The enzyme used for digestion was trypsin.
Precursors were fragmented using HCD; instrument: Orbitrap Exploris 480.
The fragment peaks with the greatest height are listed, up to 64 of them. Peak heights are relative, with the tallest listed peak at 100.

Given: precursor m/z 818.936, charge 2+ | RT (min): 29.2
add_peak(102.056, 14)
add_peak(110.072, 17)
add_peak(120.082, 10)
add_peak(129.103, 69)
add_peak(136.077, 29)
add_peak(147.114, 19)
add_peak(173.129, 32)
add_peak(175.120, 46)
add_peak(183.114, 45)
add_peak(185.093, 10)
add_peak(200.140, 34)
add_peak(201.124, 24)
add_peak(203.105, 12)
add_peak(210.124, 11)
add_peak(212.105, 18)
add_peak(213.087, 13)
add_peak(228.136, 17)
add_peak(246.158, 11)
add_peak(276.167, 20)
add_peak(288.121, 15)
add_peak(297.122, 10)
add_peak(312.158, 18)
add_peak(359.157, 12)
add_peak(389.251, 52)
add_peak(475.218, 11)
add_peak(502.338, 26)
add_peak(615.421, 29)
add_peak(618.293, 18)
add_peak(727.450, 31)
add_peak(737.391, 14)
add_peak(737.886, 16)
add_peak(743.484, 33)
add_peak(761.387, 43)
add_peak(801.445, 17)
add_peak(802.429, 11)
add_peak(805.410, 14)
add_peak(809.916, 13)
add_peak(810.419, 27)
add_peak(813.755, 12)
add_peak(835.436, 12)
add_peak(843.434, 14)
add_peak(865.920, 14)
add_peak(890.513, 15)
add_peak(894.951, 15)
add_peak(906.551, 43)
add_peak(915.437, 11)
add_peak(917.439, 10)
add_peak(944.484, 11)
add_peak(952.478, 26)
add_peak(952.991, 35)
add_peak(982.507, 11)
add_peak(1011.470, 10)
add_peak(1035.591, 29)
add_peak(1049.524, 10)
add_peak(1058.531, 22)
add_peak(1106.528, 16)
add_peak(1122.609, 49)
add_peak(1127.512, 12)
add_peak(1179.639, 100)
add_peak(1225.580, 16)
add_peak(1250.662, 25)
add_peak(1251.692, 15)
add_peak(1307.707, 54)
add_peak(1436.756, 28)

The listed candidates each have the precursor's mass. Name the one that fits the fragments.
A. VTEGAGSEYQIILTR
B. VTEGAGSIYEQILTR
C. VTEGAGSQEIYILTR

Candidate A, VTEGAGSEYQIILTR. Matched b and y ions per candidate: 14 for A, 11 for B and 11 for C.

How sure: 0.99
Labelled peaks: immonium E = 102.056, immonium Y = 136.077, a2 = 173.129, y1 = 175.120, b2-H2O = 183.114, b2 = 201.124, y2 = 276.167, int. TEG = 288.121, b3-H2O = 312.158, int. TEGA = 359.157, y3 = 389.251, y4 = 502.338, y5 = 615.421, y6 = 743.484, prec-H2O++ = 809.916, prec-NH3++ = 810.419, y7 = 906.551, y8 = 1035.591, y9 = 1122.609, y10 = 1179.639, y11 = 1250.662, y12 = 1307.707, y13 = 1436.756